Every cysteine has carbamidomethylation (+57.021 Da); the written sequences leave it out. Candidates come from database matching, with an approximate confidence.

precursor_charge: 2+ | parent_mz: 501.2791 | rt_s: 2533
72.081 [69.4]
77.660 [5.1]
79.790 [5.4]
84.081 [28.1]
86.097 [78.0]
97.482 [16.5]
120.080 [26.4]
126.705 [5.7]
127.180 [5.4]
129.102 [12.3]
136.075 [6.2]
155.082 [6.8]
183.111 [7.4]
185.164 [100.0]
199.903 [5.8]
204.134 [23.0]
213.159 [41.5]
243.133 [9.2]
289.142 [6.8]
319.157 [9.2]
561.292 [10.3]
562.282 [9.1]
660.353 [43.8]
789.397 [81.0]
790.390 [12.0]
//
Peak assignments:
- y2 +GK, 204.134
- y3 +D, 319.157
- y5 +EL, 561.292
- y6 +V, 660.353
- y7 +E, 789.397
- b2 +VL, 213.159
- y1-H2O, 129.102
- a2, 185.164
- int LE, 243.133
- immonium V, 72.081
- immonium K-NH3, 84.081
- immonium L/I, 86.097
First choice: VLEVELDGK (0.99)
Modifications: none | Precursor error: -0.4 ppm | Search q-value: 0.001 | Order taken from the database: V1-L2, E5-L6, G8-K9

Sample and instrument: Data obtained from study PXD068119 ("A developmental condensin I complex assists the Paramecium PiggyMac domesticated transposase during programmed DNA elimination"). The sample originates from Paramecium tetraurelia. Protease used: trypsin. For these measurements the instrument was timsTOF Pro 2.